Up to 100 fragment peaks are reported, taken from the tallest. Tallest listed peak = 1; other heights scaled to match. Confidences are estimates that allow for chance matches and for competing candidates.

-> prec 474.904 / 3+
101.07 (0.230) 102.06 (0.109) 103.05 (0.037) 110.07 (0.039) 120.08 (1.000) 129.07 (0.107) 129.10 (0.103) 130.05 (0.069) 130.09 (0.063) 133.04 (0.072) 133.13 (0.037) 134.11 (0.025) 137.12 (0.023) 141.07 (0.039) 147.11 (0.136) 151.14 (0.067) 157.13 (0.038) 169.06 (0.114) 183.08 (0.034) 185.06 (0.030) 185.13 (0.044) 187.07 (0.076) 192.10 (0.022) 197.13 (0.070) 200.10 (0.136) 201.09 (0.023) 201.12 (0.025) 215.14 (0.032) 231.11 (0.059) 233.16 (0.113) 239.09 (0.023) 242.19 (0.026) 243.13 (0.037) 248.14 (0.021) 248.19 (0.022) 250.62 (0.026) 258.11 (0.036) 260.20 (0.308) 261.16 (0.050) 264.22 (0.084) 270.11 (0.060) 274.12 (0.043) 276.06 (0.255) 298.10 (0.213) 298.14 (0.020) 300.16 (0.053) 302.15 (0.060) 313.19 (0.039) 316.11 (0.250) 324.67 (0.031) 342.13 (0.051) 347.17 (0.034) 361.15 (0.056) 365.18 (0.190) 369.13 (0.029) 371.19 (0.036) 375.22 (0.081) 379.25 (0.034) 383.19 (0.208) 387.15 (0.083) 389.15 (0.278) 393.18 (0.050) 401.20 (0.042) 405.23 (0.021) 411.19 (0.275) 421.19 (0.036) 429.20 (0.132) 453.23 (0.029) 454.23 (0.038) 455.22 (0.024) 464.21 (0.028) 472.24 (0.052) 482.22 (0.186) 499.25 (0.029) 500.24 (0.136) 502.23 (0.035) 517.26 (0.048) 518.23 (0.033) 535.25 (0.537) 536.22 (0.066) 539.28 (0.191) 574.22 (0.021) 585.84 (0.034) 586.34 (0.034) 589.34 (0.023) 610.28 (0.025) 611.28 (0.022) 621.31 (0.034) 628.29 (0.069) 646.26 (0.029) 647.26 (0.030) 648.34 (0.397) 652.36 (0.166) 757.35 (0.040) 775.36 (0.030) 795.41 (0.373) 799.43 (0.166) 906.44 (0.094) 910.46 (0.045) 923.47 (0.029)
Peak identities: y1 at 147.11, y2 at 260.20, y3 at 375.22, y4 at 535.25, y5 at 648.34, y5^2 at 324.67, y6 at 795.41, y7 at 923.47, b2 at 187.07, b3 at 316.11, b4 at 429.20, b5 at 500.24, b6 at 628.29, b7 at 775.36, y1-H2O at 129.10, y1-NH3 at 130.09, y2-H2O at 242.19, y4-NH3 at 518.23, y7-NH3 at 906.44, y7-H2O^2 at 453.23, b2-H2O at 169.06, b3-H2O at 298.10, b4-H2O at 411.19, b5-H2O at 482.22, b6-H2O at 610.28, b7-H2O at 757.35, a1 at 102.06, a4 at 401.20, a5 at 472.24, internal-IA-CO at 157.13, internal-IA at 185.13, internal-AQ at 200.10, internal-EI-CO at 215.14, internal-FL-CO at 233.16, internal-EI at 243.13, internal-FL at 261.16, internal-LC[Carbamidomethyl] at 274.12, internal-C[Carbamidomethyl]D at 276.06, internal-GEI at 300.16, internal-IAQ at 313.19, internal-AQF at 347.17, internal-GEIA at 371.19, internal-LC[Carbamidomethyl]D at 389.15, internal-FLC[Carbamidomethyl] at 421.19, internal-LC[Carbamidomethyl]DI at 502.23, internal-FLC[Carbamidomethyl]D at 536.22, imm Q at 101.07, imm F at 120.08, imm C(cam) at 133.04
Possible peptides:
#1 EGEIAQFLC[Carbamidomethyl]DIK	very high, 99%
Formula: C62H99N15O21S
Calculated mass: 1421.6861 Da
Intensity explained: 71%
Protein: AH receptor-interacting protein (AIP, O00170)
Order taken from the database: E1-G2

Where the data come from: The sample was obtained from Homo sapiens. Enzymatic digestion was performed using trypsin. Ions fragmented via HCD.